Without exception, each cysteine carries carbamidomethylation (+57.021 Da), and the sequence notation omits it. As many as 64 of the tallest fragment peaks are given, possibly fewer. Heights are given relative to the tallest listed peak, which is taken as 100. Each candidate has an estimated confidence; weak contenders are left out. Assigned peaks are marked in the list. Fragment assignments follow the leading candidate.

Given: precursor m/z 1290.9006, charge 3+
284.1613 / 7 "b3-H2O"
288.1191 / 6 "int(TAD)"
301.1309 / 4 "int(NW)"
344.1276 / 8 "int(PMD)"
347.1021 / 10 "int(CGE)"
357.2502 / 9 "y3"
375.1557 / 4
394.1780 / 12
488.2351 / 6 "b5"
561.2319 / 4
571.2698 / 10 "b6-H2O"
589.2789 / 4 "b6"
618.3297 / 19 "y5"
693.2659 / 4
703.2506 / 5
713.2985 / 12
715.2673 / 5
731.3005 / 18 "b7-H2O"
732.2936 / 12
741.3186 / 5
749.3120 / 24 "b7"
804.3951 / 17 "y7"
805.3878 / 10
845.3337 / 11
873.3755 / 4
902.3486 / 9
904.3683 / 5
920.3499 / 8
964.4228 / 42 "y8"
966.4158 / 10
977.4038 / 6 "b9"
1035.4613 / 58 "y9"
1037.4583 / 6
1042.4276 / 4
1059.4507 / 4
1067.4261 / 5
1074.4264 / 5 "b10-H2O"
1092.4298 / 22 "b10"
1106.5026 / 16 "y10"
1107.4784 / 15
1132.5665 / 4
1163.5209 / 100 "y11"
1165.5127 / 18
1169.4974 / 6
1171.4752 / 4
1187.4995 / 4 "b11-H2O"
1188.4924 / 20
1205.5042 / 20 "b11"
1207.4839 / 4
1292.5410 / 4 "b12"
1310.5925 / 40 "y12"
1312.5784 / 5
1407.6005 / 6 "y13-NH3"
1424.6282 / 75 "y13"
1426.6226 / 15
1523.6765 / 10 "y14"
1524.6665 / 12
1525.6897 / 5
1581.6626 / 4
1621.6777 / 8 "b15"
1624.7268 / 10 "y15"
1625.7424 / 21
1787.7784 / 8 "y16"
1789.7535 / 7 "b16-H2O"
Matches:
1. LSTADTCPMDLSSQNWEFYTVNFGAACGECTIPK | 0.99
Mods: only the fixed ones
Calculated monoisotopic mass: 3869.6681 Da
Precursor error: +3.1 ppm
Bonds covered: 20 of 33
Protein match: Uncharacterized protein (SMACR_03622, A0A8S9A2C8)
Protein positions: 48-81
Taxon: Sordaria macrospora
Neutral mass: 3869.680 Da
Order not shown by the fragments: L1-D5, P8-M9, S13-N15, W16-F18, G28-E29, C30-T31, I32-K34

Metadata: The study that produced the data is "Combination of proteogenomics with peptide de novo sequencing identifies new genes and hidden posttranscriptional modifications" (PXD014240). The sample is from Sordaria macrospora. Conditions of this sample: strain: R19027 (wild type); genotype: wild type; genome: PRJNA391581; material: mycelium; time: 7 days; medium: BMM liquid medium; method: trypsin digestion, pH 8. Protein cleavage by trypsin.